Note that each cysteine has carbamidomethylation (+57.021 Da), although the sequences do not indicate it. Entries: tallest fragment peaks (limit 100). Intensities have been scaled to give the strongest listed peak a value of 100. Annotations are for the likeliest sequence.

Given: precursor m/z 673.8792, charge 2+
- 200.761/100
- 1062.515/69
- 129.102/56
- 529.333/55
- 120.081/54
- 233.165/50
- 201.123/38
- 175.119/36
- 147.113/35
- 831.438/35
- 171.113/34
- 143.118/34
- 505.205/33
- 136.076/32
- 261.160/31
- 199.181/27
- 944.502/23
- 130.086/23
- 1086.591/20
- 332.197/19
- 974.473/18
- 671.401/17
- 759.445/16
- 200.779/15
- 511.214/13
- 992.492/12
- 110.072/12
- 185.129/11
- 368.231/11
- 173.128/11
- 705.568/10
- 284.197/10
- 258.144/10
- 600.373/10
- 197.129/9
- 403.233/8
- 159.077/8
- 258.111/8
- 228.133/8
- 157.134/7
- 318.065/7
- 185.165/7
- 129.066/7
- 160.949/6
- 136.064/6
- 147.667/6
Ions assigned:
y1 147.11
y5 529.33
y6 600.37
y7 671.40
y8 831.44
y11 1086.59
b2 261.16
b3 332.20
b4 403.23
y1-18 129.10
y1-17 130.09
a2 233.17
Imm-F 120.08
Peptide candidates:
  FIAAICAAPTALK	0.99
Chemical formula: C62H103N15O16S
Theoretical neutral mass: 1345.7428 Da
Matched intensity: 39%
Bonds covered: 8 of 12
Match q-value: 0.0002
From protein: Protein dj-1beta (LOC551882, A0A7M7GPV3)
Protein positions: 136-148

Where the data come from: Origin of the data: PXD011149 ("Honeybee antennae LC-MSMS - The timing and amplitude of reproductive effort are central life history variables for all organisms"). Organism: Apis mellifera. The digestion used trypsin. The peptides were measured on Q Exactive.